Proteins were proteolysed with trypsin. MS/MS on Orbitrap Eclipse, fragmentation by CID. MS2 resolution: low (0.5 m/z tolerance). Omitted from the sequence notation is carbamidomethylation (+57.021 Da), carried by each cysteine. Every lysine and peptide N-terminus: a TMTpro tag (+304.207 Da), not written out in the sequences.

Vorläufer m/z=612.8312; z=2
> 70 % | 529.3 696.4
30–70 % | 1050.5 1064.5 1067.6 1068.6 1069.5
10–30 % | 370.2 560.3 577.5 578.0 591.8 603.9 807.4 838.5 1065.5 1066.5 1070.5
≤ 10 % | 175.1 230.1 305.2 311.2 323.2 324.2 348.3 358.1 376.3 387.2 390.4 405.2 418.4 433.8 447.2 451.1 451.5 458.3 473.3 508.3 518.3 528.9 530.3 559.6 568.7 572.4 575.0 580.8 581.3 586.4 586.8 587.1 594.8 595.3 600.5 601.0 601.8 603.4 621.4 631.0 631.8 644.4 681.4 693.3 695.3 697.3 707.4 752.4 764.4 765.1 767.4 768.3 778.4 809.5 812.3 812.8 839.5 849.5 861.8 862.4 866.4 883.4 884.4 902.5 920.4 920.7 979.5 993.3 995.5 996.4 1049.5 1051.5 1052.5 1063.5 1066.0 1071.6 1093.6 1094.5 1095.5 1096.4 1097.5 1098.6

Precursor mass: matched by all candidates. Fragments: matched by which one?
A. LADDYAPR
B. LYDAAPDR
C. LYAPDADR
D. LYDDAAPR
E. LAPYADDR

Option B, LYDAAPDR. b and y ions that find a matching peak: 7 for A, 13 for B, 6 for C, 8 for D and 6 for E.

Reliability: 0.99
Peak assignments: b3 696.4; y5 529.3; b7 1050.5; b5 838.5; p-H2O^2 603.9; y7 807.4; y3-NH3 370.2; b1 418.4; b3 isotope 697.3; b4 767.4; y5 isotope 530.3; b2 581.3; b7 isotope 1051.5; y1 175.1; y3 387.2; a1 390.4; y6 644.4; b5 isotope 839.5; b4 isotope 768.3